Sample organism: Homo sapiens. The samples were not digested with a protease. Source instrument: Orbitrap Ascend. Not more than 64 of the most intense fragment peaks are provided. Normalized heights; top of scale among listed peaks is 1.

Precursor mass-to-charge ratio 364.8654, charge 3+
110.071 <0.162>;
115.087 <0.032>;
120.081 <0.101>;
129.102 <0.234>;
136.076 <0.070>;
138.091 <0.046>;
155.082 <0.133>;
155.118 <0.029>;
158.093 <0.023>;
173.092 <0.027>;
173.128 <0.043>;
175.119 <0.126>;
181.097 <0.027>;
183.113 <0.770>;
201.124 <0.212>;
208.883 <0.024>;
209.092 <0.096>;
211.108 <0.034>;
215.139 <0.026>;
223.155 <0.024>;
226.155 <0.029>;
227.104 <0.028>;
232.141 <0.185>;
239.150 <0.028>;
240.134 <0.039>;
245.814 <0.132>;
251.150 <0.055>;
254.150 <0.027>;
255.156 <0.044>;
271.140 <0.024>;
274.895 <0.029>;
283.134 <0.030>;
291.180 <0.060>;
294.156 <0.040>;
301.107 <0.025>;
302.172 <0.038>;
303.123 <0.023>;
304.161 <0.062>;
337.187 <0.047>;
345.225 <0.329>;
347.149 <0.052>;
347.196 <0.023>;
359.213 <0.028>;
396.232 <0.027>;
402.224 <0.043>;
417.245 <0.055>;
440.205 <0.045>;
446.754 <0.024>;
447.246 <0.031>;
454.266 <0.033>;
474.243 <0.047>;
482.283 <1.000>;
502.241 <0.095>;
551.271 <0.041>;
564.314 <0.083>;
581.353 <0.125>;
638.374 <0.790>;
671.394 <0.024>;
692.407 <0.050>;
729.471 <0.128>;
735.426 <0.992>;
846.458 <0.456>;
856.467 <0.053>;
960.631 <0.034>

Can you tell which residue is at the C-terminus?
Arginine (R).

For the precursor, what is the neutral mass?
Using (m/z − 1.00728) × 3, the mass is 1091.574 Da.

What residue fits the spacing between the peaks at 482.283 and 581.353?
The gap is 99.070, which matches valine (V), residue mass 99.068.

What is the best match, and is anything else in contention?
EVEPGVHLGR [0.99]

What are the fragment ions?
imm(H) = 110.07 | PG internal = 155.08 | y1-NH3 = 158.09 | y1 = 175.12 | a2 = 201.12 | EP-H2O internal = 209.09 | b2-H2O = 211.11 | HL-CO internal = 223.16 | EP internal = 227.10 | y2 = 232.14 | y7^3+ = 245.81 | HL internal = 251.15 | PGV internal = 254.15 | y5^2+ = 291.18 | GVH internal = 294.16 | y3 = 345.23 | y4 = 482.28 | y5 = 581.35 | y6 = 638.37 | y7 = 735.43 | y8-H2O = 846.46